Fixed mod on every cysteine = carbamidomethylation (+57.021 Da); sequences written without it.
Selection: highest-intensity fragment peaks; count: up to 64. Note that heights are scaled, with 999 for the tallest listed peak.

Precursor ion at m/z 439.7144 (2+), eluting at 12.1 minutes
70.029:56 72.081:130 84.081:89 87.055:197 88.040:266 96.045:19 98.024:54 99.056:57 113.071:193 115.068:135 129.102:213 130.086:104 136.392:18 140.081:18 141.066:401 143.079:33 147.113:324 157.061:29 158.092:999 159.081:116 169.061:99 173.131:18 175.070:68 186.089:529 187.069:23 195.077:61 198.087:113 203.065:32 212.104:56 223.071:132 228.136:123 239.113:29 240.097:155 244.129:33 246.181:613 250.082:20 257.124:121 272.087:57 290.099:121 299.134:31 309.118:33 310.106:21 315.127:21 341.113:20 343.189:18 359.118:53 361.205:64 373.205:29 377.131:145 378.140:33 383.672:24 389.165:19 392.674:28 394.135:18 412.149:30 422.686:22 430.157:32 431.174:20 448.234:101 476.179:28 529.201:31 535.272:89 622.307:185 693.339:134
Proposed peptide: NAASSSDVK
Conf.: 99%
Mods: none
Calculated mass: 877.4141 Da
Error: +0.1 ppm
Matched intensity: 69%
Backbone bonds with an ion: 7 of 8
Protein: Membrane lipoprotein TmpC (SPD_0739, A0A0H2ZR79)
Neutral mass: 877.414 Da
Identified fragments: 72.081 imm. V, 84.081 imm. K-NH3, 87.055 a(1)+, 88.040 imm. D, 129.102 y(1)-H2O+, 130.086 y(1)-NH3+, 147.113 y(1)+, 157.061 int(SS-H2O), 158.092 a(2)+, 169.061 b(2)-NH3+, 175.070 int(SS), 186.089 b(2)+, 203.065 int(SD), 239.113 b(3)-H2O+, 240.097 b(3)-NH3+, 246.181 y(2)+, 257.124 b(3)+, 272.087 int(SSD-H2O), 290.099 int(SSD), 361.205 y(3)+, 377.131 int(SSSD), 389.165 int(SSDV), 448.234 y(4)+, 535.272 y(5)+, 622.307 y(6)+, 693.339 y(7)+

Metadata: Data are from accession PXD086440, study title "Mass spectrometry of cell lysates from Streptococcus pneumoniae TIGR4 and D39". The study's record names Streptococcus pneumoniae TIGR4 and Streptococcus pneumoniae D39. The sample: strain: TIGR4; genotype: wild type; material: cell lysate; extract: size-exclusion fractions 4-5, >10 kDa, SDS-PAGE band. The protease here was trypsin. Spectra from Q Exactive HF.